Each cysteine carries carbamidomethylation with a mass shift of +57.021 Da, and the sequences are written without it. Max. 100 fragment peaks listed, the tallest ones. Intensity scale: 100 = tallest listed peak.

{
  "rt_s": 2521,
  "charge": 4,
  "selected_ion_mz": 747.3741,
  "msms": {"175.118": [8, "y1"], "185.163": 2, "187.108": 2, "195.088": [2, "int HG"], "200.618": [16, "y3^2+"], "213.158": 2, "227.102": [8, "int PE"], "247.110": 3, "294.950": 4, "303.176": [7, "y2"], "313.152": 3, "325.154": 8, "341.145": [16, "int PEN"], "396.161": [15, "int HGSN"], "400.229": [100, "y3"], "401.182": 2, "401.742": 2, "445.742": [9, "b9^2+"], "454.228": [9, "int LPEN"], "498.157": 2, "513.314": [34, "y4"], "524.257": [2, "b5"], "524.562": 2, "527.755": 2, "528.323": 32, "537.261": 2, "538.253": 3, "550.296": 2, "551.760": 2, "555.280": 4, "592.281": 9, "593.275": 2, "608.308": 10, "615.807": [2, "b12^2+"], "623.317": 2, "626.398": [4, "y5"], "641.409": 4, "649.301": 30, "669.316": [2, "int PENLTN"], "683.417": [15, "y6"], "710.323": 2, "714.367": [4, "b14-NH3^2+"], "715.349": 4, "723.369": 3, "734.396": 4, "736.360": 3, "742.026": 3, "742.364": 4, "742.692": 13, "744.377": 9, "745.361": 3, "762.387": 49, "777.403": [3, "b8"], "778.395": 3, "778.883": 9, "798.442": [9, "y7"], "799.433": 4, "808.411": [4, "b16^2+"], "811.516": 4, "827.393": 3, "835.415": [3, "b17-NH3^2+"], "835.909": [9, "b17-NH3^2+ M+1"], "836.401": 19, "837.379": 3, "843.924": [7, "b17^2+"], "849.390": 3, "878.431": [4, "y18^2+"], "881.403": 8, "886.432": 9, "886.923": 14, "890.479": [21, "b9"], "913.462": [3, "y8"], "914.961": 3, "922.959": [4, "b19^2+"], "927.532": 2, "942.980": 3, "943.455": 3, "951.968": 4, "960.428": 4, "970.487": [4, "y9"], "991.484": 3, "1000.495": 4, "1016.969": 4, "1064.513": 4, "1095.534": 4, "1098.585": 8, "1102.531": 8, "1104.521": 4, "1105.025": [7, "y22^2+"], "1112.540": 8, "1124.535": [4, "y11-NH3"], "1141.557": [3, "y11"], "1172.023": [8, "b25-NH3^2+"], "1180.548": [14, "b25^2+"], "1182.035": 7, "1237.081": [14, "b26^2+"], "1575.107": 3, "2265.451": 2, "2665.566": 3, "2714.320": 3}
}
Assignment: KHGSNPVGLPENLTNGASAGNGDDGLIPQR with an M+1 precursor (0.65) / HGSNPVGLPENLTN(deam)GASAGNGDDGLIPQRK (0.25)
More than one sequence is compatible with the scan.
Neutral mass: 2985.467 Da (M+1 peak)

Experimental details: Material from Homo sapiens was analysed. Peptides were generated by digestion with trypsin. The spectra were recorded with HCD fragmentation.